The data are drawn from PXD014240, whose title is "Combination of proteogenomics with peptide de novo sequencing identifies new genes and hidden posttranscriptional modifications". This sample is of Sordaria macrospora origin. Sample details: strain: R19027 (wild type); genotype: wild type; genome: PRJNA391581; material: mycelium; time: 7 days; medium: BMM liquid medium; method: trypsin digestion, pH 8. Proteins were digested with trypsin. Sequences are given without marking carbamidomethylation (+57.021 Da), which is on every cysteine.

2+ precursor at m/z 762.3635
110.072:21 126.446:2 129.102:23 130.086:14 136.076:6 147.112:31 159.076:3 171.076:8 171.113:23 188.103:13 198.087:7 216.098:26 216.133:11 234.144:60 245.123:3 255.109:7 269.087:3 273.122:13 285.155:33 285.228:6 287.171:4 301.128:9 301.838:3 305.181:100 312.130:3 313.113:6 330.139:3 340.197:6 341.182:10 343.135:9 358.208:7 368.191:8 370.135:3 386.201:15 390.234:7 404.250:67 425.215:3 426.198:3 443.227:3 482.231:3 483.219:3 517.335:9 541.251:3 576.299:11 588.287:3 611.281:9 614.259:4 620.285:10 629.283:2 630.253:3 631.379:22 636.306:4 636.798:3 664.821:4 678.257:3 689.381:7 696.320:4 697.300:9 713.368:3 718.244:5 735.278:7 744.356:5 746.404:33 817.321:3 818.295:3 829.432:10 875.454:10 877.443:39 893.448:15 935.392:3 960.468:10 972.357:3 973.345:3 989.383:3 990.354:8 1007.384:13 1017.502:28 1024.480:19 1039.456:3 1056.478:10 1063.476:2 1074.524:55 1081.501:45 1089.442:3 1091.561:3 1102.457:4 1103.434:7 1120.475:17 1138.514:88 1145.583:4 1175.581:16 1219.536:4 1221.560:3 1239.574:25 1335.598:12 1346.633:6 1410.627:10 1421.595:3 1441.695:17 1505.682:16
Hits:
#1 IGNTGGM(ox)MDNIVASK (80%)
#2 IGNTGGMM(ox)DNIVASK (20%)
Positional isomers that this scan does not fully resolve.
Taxon: Sordaria macrospora
Assignments for the first candidate: 147.112 is y1 | 234.144 is y2 | 305.181 is y3 | 404.250 is y4 | 517.335 is y5 | 631.379 is y6 | 746.404 is y7 | 877.443 is y8 | 1024.480 is y9 | 1081.501 is y10 | 541.251 is y10++ | 1138.514 is y11 | 1239.574 is y12 | 620.285 is y12++ | 1410.627 is y14 | 171.113 is b2 | 285.155 is b3 | 386.201 is b4 | 443.227 is b5 | 1007.384 is b10 | 1120.475 is b11 | 1219.536 is b12 | 129.102 is y1-H2O | 130.086 is y1-NH3 | 216.133 is y2-H2O | 287.171 is y3-H2O | 1017.502 is y10-CH4SO | 1063.476 is y10-H2O | 1074.524 is y11-CH4SO | 1221.560 is y12-H2O | 588.287 is y12-CH4SO++ | 611.281 is y12-H2O++ | 1335.598 is y13-H2O | 1346.633 is y14-CH4SO | 697.300 is y14-NH3++ | 368.191 is b4-H2O | 425.215 is b5-H2O | 426.198 is b5-NH3 | 482.231 is b6-H2O | 483.219 is b6-NH3 | 630.253 is b7-NH3 | 989.383 is b10-H2O | 990.354 is b10-NH3 | 1056.478 is b11-CH4SO | 1102.457 is b11-H2O | 1103.434 is b11-NH3 | 358.208 is a4 | 159.076 is int TG | 188.103 is int NT-CO | 198.087 is int NT-H2O | 216.098 is int NT | 330.139 is int GNTG